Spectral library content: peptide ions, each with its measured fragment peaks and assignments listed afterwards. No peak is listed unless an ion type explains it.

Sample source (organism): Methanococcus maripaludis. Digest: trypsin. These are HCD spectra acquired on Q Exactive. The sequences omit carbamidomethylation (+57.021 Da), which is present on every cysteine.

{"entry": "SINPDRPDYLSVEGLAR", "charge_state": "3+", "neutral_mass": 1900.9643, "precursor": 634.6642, "masses": [136.076, 158.093, 159.113, 173.129, 175.119, 183.113, 187.108, 201.124, 213.087, 228.135, 229.130, 242.151, 246.156, 315.167, 369.189, 416.263, 483.231, 520.745, 527.294, 545.306, 581.269, 644.373, 688.371, 731.406, 745.887, 785.407, 785.905, 794.411, 842.425, 842.922, 844.495, 851.433, 895.425, 1007.553, 1040.480, 1058.492, 1219.633, 1240.599, 1258.608], "heights": [6.2, 2.5, 5.0, 100.0, 12.9, 1.7, 2.9, 24.0, 2.6, 2.5, 3.3, 2.2, 2.6, 5.6, 5.5, 25.2, 2.4, 2.1, 1.9, 25.4, 6.1, 12.2, 16.9, 25.9, 3.6, 3.1, 3.7, 68.9, 5.5, 12.2, 3.7, 77.1, 5.7, 12.6, 3.1, 8.1, 10.7, 3.1, 1.9], "assignment": ["imm. Y", "y1-NH3", "internal-SV-CO", "a2", "y1", "b2-H2O", "internal-SV", "b2", "internal-PD", "internal-IN", "y2-NH3", "internal-GLA", "y2", "b3", "internal-PDR", "y4", "internal-NPDR", "b9-H2O 2+", "y5-H2O", "y5", "internal-PDRPD", "y6", "y12 2+", "y7", "y13 2+", "y14-H2O 2+", "y14-NH3 2+", "y14 2+", "y15-H2O 2+", "y15-NH3 2+", "y8", "y15 2+", "b8", "y9", "b9-H2O", "b9", "y11", "b11-H2O", "b11"]}
Confidence: 99%